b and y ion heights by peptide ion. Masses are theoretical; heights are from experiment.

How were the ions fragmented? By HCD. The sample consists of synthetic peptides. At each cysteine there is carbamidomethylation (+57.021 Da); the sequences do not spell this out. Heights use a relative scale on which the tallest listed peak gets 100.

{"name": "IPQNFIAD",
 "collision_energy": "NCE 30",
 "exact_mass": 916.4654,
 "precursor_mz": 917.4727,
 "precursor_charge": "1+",
 "peaks": [[211.144,9,"b2"],[339.203,13,"b3"],[453.246,34,"b4"],[600.314,100,"b5"],[713.398,31,"b6"],[784.435,11,"b7"],[804.389,32,"y7"]]}

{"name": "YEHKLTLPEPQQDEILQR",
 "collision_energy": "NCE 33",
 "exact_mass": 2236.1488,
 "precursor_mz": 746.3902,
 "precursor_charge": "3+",
 "peaks": [[175.119,34,"y1"],[293.113,9,"b2"],[303.178,18,"y2"],[416.262,34,"y3"],[430.172,31,"b3"],[443.245,6,"b7++"],[529.346,29,"y4"],[556.293,8,"b9++"],[558.267,22,"b4"],[563.796,100,"y9++"],[604.819,12,"b10++"],[658.388,53,"y5"],[671.351,19,"b5"],[772.399,24,"b6"],[773.415,69,"y6"],[885.483,41,"b7"],[901.474,92,"y7"],[982.536,5,"b8"],[1029.532,27,"y8"],[1111.578,27,"b9"],[1126.585,91,"y9"],[1255.628,11,"y10"],[1352.680,10,"y11"]]}

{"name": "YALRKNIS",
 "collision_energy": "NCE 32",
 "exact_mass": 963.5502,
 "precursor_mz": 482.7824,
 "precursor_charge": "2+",
 "peaks": [[106.050,9,"y1"],[219.134,16,"y2"],[235.108,46,"b2"],[316.698,7,"b5++"],[365.732,13,"y6++"],[373.719,100,"b6++"],[401.251,39,"y7++"],[430.261,62,"b7++"],[461.272,7,"y4"],[504.293,15,"b4"],[617.373,25,"y5"],[632.388,45,"b5"],[730.457,92,"y6"],[746.431,100,"b6"],[801.494,80,"y7"]]}

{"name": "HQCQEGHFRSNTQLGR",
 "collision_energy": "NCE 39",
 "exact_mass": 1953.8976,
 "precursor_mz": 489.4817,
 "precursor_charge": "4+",
 "peaks": [[175.119,72,"y1"],[232.140,44,"y2"],[266.125,61,"b2"],[345.224,64,"y3"],[405.883,22,"y10+++"],[426.155,14,"b3"],[466.257,17,"y8++"],[473.283,22,"y4"],[539.791,100,"y9++"],[554.214,31,"b4"],[574.331,14,"y5"],[608.321,47,"y10++"],[636.831,81,"y11++"],[691.294,8,"b11++"],[701.353,36,"y12++"],[740.278,11,"b6"],[765.382,17,"y13++"],[775.406,25,"y7"],[845.397,6,"y14++"]]}

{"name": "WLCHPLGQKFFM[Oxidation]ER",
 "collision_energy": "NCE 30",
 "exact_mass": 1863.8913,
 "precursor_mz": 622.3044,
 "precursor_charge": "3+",
 "peaks": [[175.119,33,"y1"],[300.171,32,"b2"],[373.171,5,"y5++"],[437.218,17,"y6++"],[451.197,12,"y3"],[460.201,12,"b3"],[529.758,13,"y8++"],[586.300,14,"y9++"],[597.260,14,"b4"],[598.265,52,"y4"],[634.324,5,"b10++"],[634.826,100,"y10++"],[703.356,36,"y11++"],[745.334,69,"y5"],[783.371,100,"y12++"],[807.397,4,"b6"],[839.913,48,"y13++"],[864.419,13,"b7"],[873.429,23,"y6"],[992.477,12,"b8"],[1058.509,14,"y8"],[1171.593,5,"y9"],[1268.646,31,"y10"]]}

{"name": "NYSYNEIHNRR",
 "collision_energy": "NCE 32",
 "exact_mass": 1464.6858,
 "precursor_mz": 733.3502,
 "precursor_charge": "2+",
 "peaks": [[175.119,100,"y1"],[278.114,97,"b2"],[348.207,25,"y5++"],[365.146,42,"b3"],[445.263,18,"y3"],[469.749,18,"y7++"],[551.281,27,"y8++"],[582.322,10,"y4"],[594.797,51,"y9++"],[676.329,41,"y10++"],[695.406,35,"y5"],[771.294,18,"b6"],[824.449,11,"y6"],[1021.437,21,"b8"],[1188.587,21,"y9"],[1291.581,35,"b10"]]}

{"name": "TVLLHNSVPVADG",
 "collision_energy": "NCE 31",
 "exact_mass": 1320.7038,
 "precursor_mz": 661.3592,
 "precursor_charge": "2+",
 "peaks": [[191.066,68,"y2"],[201.123,3,"b2"],[262.103,36,"y3"],[361.172,5,"y4"],[432.751,4,"b8++"],[458.225,100,"y5"],[481.277,42,"b9++"],[530.811,3,"b10++"],[566.330,5,"b11++"],[678.393,29,"b6"],[765.425,33,"b7"],[864.494,91,"b8"],[961.547,6,"b9"],[1060.615,44,"b10"],[1131.652,21,"b11"]]}

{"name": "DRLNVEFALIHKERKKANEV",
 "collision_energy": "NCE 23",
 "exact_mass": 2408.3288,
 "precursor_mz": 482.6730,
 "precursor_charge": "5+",
 "peaks": [[118.086,2,"y1"],[250.135,4,"b4++"],[272.135,4,"b2"],[299.669,2,"b5++"],[364.190,3,"b6++"],[385.219,5,"b3"],[451.265,1,"y11+++"],[488.960,4,"y12+++"],[499.262,46,"b4"],[512.639,14,"y13+++"],[551.322,2,"y9++"],[560.304,2,"y5"],[561.662,100,"y14+++"],[598.331,24,"b5"],[604.676,44,"y15+++"],[619.852,5,"y10++"],[637.699,6,"y16+++"],[676.394,5,"y11++"],[727.373,3,"b6"],[732.936,5,"y12++"],[768.454,4,"y13++"]]}

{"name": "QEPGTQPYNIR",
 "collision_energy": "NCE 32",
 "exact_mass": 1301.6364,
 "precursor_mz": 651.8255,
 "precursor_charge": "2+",
 "peaks": [[175.119,8,"y1"],[258.108,18,"b2"],[288.203,3,"y2"],[331.685,2,"y5++"],[402.246,4,"y3"],[523.275,63,"y9++"],[565.309,4,"y4"],[662.362,95,"y5"],[790.421,18,"y6"],[891.468,9,"y7"],[948.490,19,"y8"],[1045.542,100,"y9"]]}

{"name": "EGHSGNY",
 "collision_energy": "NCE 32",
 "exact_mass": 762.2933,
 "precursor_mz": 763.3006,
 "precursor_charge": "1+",
 "peaks": [[324.130,100,"b3"],[411.162,35,"b4"],[440.178,10,"y4"],[468.184,10,"b5"],[577.237,30,"y5"],[582.227,23,"b6"]]}